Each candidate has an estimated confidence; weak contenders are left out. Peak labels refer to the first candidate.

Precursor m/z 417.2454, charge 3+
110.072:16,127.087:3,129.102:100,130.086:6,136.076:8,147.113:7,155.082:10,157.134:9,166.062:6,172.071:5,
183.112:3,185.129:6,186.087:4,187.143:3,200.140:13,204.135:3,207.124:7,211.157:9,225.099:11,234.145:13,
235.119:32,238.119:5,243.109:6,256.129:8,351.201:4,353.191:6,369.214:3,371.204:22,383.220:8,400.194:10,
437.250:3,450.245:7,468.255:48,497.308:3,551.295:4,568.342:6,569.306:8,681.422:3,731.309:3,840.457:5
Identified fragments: 147.113: y(1)+; 234.145: y(2)+; 371.204: y(3)+; 468.255: y(4)+; 569.306: y(5)+; 840.457: y(8)+; 185.129: b(2)+; 568.342: b(6)+; 129.102: y(1)-H2O+; 130.086: y(1)-NH3+; 353.191: y(3)-H2O+; 450.245: y(4)-H2O+; 551.295: y(5)-H2O+; 383.220: y(7)-H2O++; 157.134: a(2)+; 238.119: int. PGT-H2O; 256.129: int. PGT; 369.214: int. PGTI; 110.072: immonium H
Top hit: LAKPGTITPHSK
Certainty: confident
Could also be: -
Mods: none
Theoretical neutral mass: 1248.7190 Da
Share of listed intensity explained: 66%
Bonds covered: 8 of 11
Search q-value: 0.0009
Protein match: Elongation factor Tu (tuf, P33166)
Residues: 295-306
Protein's organism: Bacillus subtilis
Precursor neutral mass: 1248.714 Da
Peptide ends: one end was not made by the enzyme
Residues the ladder does not order: L1-A2, K3-P4, G5-T6

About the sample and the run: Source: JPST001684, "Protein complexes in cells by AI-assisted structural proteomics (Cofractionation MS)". The origin of the sample is Bacillus subtilis subsp. subtilis str. 168. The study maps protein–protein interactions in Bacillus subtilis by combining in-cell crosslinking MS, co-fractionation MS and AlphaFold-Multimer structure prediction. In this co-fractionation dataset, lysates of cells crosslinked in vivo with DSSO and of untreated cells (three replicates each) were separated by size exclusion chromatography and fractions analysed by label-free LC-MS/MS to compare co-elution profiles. Recorded for this sample: strain: 168. The proteins had been digested by trypsin. Instrument: Q Exactive.